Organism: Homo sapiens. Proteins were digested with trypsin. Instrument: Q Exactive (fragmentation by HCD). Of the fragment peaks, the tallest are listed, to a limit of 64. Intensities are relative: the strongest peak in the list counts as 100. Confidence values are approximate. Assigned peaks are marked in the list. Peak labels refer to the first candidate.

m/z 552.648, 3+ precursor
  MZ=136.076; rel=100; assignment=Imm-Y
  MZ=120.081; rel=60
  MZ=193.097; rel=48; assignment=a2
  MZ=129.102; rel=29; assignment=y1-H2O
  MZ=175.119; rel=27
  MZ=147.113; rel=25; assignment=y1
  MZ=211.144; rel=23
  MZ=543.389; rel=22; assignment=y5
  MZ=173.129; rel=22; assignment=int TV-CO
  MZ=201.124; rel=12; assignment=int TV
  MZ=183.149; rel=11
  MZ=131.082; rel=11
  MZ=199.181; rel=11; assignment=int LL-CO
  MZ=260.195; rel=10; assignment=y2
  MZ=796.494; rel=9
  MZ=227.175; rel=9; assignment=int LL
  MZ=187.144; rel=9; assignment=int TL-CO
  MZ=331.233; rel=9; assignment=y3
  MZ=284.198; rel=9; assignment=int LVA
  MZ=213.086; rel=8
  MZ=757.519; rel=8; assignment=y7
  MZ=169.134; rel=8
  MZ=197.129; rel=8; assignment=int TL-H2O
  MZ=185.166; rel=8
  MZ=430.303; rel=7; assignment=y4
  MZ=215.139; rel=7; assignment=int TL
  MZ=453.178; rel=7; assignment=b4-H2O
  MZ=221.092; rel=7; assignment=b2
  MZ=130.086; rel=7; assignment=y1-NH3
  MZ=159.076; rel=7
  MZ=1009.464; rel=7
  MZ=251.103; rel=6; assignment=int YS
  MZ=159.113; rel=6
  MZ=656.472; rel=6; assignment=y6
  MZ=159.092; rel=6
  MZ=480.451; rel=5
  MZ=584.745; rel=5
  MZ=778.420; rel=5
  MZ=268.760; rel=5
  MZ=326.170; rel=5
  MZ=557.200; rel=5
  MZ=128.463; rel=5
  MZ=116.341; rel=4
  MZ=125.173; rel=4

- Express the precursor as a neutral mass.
  It comes to 1654.922 Da, via (m/z − 1.00728) × 3.

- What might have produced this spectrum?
  1) GYYSVETVTLLVALK | 99%

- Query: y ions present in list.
  y1, y2, y3, y4, y5, y6 and y7.

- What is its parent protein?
  Serine/threonine-protein phosphatase 2A catalytic subunit alpha isoform (PPP2CA, P67775), residues 90 to 104 (other genes whose proteins hold it: 1).

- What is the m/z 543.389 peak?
  m/z: 543.389 | Ion: y5 | Description: the last 5 residues (LVALK), charge 1+

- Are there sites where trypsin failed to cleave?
  Missed sites: 0.